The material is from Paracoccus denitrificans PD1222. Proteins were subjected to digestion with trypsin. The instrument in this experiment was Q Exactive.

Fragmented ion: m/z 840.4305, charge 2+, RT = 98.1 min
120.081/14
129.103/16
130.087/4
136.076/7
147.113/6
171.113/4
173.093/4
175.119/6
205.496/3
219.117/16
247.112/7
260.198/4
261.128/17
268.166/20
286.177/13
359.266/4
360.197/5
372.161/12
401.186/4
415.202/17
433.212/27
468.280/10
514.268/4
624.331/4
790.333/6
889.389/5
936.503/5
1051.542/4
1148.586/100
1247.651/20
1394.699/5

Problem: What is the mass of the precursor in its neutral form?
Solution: The m/z less the proton mass (1.00728), all multiplied by 2, is 1678.846 Da.

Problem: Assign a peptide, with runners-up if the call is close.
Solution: ATIM[Oxidation]VPDEYLGDVLK (confidence 0.99)

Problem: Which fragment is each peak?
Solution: y10 1148.586; b4 433.212; b3-H2O 268.166; y11 1247.651; b4-H2O 415.202; int(IM[Oxidation]) 261.128; int(M[Oxidation]V-CO) 219.117; y1-H2O 129.103; b3 286.177; b5-CH4SO 468.280; int(M[Oxidation]V) 247.112; immonium Y 136.076; y1 147.113; y12 1394.699; y8 936.503; int(IM[Oxidation]V) 360.197; b2 173.093; y1-NH3 130.087; y9 1051.542; b5-H2O 514.268; int(LG) 171.113; y2 260.198; y3 359.266; y11²⁺ 624.331